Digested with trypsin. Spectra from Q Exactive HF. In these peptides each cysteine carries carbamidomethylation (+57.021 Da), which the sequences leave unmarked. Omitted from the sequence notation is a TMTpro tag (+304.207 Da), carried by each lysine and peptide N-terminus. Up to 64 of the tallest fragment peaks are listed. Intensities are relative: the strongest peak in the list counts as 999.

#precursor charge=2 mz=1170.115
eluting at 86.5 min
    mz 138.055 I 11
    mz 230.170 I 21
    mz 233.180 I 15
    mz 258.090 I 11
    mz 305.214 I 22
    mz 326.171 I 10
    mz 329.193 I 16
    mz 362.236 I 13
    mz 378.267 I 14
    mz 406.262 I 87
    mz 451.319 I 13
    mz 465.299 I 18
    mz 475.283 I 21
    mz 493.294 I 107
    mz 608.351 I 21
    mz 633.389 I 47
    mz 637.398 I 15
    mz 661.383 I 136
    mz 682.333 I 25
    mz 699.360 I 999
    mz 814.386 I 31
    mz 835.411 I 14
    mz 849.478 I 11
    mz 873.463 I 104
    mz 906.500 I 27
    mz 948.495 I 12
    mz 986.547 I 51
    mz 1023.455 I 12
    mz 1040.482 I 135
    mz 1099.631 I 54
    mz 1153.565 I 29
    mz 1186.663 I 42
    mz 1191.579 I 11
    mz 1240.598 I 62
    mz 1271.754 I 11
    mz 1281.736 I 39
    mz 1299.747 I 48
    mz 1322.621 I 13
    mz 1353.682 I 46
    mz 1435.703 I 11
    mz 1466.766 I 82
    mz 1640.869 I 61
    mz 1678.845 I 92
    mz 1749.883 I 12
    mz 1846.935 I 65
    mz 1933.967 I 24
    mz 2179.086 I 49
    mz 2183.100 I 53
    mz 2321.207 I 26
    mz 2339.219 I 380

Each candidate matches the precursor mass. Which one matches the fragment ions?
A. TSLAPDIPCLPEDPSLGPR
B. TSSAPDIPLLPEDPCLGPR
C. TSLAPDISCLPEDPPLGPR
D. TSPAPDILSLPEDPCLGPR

Candidate D.

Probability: 99%
Peaks accounted for: y6 = 699.360 | p = 2339.219 | b4 = 661.383 | y9 = 1040.482 | b2 = 493.294 | b6 = 873.463 | y15 = 1678.845 | b1 = 406.262 | y13 = 1466.766 | y17 = 1846.935 | y11 = 1240.598 | b13 = 1640.869 | b8 = 1099.631 | b7 = 986.547 | b10 = 1299.747 | a4 = 633.389 | y12 = 1353.682 | b9 = 1186.663 | b10-H2O = 1281.736 | y7 = 814.386 | y10 = 1153.565 | y6-NH3 = 682.333 | y18 = 1933.967 | intact tag = 305.214 | b2-H2O = 475.283 | a2 = 465.299 | y3 = 329.193 | a1 = 378.267 | y9-NH3 = 1023.455 | y16 = 1749.883 | a10 = 1271.754 | internal PC = 258.090 | internal PDI = 326.171